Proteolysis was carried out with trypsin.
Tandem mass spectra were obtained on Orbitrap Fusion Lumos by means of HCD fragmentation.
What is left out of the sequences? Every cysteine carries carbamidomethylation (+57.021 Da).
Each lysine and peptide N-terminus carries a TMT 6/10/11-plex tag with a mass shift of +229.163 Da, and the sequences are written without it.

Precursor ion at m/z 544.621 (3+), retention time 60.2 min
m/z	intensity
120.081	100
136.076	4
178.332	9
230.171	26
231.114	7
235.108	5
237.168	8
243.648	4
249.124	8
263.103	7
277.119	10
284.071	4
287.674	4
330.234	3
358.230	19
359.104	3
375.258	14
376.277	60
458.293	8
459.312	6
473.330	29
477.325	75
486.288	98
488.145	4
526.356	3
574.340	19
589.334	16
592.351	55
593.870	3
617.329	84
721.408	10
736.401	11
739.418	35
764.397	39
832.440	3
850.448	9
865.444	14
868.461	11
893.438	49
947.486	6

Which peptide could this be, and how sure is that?
- QQMFEFDTK: 99%

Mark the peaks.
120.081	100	immonium F
136.076	4	?
178.332	9	?
230.171	26	intact tag
231.114	7	?
235.108	5	int(FD-CO)
237.168	8	?
243.648	4	?
249.124	8	int(FE-CO)
263.103	7	int(FD)
277.119	10	int(FE)
284.071	4	?
287.674	4	y(3)-H2O^2+
330.234	3	a(1)
358.230	19	b(1)
359.104	3	?
375.258	14	?
376.277	60	y(1)
458.293	8	a(2)
459.312	6	y(2)-H2O
473.330	29	?
477.325	75	y(2)
486.288	98	b(2)
488.145	4	?
526.356	3	?
574.340	19	y(3)-H2O
589.334	16	a(3)
592.351	55	y(3)
593.870	3	?
617.329	84	b(3)
721.408	10	y(4)-H2O
736.401	11	a(4)
739.418	35	y(4)
764.397	39	b(4)
832.440	3	?
850.448	9	y(5)-H2O
865.444	14	a(5)
868.461	11	y(5)
893.438	49	b(5)
947.486	6	?

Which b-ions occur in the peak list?
b1, b2, b3, b4 and b5.

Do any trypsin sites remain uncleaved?
None.